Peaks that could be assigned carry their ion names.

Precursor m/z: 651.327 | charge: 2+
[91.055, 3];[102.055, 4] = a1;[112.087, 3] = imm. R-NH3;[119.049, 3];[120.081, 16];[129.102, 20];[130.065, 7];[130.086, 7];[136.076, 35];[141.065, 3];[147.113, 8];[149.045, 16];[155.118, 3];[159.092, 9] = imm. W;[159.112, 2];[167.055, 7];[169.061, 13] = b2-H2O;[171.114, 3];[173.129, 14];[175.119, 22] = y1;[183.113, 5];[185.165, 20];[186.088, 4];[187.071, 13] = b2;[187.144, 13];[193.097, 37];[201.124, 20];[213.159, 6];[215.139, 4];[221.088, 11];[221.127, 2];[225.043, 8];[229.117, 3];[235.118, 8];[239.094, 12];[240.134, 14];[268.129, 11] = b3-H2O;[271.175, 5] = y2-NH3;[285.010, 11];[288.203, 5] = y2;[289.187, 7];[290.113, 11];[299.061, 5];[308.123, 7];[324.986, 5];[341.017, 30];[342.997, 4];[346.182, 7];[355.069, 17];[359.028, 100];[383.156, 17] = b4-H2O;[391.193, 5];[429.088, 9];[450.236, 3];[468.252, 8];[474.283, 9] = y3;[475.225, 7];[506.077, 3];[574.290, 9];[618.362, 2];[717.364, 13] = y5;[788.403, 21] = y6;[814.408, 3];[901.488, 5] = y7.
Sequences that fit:
* EGVDLANEWLR	0.99
Modifications: none
Calculated monoisotopic mass: 1300.6412 Da
Explained intensity: 21%
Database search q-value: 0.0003
Taxon: Priestia megaterium
Neutral mass: 1300.639 Da
Residues whose order the peaks leave open: E1-G2, V3-D4, N7-E8

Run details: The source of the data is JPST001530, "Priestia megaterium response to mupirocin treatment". Source organism: Priestia megaterium NBRC 15308 = ATCC 14581. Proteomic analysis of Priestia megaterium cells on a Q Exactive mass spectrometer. Experimental condition: strain: NBRC 15308 (ATCC 14581). Proteins were cut into peptides with trypsin. Mass spectrometer: Q Exactive.